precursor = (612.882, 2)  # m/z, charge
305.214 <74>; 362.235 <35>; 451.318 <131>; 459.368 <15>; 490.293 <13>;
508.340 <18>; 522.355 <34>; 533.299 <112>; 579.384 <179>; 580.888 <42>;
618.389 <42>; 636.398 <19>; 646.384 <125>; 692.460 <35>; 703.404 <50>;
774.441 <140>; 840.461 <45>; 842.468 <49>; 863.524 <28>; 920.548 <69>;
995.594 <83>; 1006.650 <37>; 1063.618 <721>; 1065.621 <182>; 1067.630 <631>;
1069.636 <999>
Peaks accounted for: 451.318 [y1 +K(+304.21)]; 522.355 [y2 +A]; 692.460 [y4 +IG]; 863.524 [y6 +GN]; 362.235 [b1 +(+304.21)-G]; 533.299 [b3 +GN]; 646.384 [b4 +I]; 703.404 [b5 +G]; 774.441 [b6 +A]; 618.389 [a4]; 305.214 [cleaved tag]
Peptide candidates:
1) (+304.21)-GGNIGAK(+304.21), confident
Chemical formula: C41[13C]14H95N11[15N]4O15; Theoretical neutral mass: 1223.7483 Da; Intensity explained: 21%; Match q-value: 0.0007; Source protein: Peroxisomal multifunctional enzyme type 2 (HSD17B4, P51659); Location: 657-663; Protein's organism: Homo sapiens; Stretches of unproven order: G2-N3

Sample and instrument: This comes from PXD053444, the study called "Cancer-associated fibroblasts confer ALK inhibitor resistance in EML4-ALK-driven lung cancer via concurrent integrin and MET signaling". Species: Homo sapiens. Sample conditions: run type: fraction series; extract: whole proteome (no phospho-enrichment); tmt channels: vehicle (DMSO) or ALK inhibitor (AL1), monoculture or coculture with fibroblasts, 4 replicates each; fraction: 17. Proteins were digested with trypsin. The mass spectrometer was Q Exactive.